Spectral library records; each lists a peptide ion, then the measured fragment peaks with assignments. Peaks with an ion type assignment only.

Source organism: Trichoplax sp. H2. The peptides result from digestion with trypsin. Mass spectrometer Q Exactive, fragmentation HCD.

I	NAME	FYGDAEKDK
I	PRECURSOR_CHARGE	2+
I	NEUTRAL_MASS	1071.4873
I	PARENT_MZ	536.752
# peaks
84.0813/14 Imm-K-NH3
120.0810/100 Imm-F
129.1024/27 y(1)-H2O
136.0757/54 Imm-Y
147.1128/10 y(1)
283.1440/70 a(2)
311.1396/7 b(2)
390.2362/4 y(3)
463.2169/3 y(8)++
519.2769/3 y(4)
590.3145/8 y(5)
705.3354/4 y(6)
762.3621/47 y(7)
Estimated confidence: 0.99

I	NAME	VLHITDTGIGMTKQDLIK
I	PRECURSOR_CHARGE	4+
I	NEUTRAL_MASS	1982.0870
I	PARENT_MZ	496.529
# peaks
147.1127/55 y(1)
185.1649/16 a(2)
217.0817/9 internal-TD
223.1547/17 internal-LH-CO
251.1501/46 internal-LH
260.1969/22 y(2)
350.2180/46 b(3)
364.2342/8 internal-LHI
373.2824/7 y(3)
423.2595/29 y(7)++
463.3036/23 b(4)
467.2226/16 internal-HITD
488.3080/7 y(4)
488.7753/6 y(8)++
508.2865/8 y(9)-H2O++
517.2871/100 y(9)++
573.8304/20 y(10)++
598.3581/8 y(5)-H2O
602.3359/33 y(11)++
616.3651/10 y(5)
679.3764/9 b(6)
744.4528/8 y(6)
819.4387/22 b(8)-H2O
837.4459/24 b(8)
845.5063/28 y(7)
1033.5787/9 y(9)
Estimated confidence: 0.99

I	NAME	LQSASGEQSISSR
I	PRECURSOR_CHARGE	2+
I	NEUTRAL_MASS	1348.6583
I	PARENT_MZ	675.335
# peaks
101.0713/4 Imm-Q
175.1187/21 y(1)
216.0973/7 internal-QS
225.1225/42 b(2)-NH3
242.1491/97 b(2)
311.1707/15 b(3)-H2O
312.1525/4 b(3)-NH3
329.1809/19 b(3)
349.1822/24 y(3)
382.2091/6 b(4)-H2O
549.2979/17 y(5)
609.7897/8 y(12)-H2O++
677.3573/7 y(6)
806.3990/4 y(7)
863.4139/23 y(8)
950.4503/60 y(9)
1021.4829/28 y(10)
1090.5128/16 y(11)-H2O
1108.5201/100 y(11)
Estimated confidence: 0.99

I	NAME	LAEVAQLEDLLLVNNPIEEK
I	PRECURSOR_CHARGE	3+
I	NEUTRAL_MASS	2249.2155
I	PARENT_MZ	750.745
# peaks
129.1017/100 y(1)-H2O
130.0859/12 y(1)-NH3
147.1121/21 y(1)
157.1326/11 a(2)
185.1276/16 b(2)
314.1703/11 b(3)
615.3322/21 y(5)
729.3716/9 y(6)
843.4144/29 y(7)
942.4844/26 y(8)
969.4810/17 b(9)
1055.5686/17 y(9)
1082.5670/12 b(10)
Estimated confidence: 0.99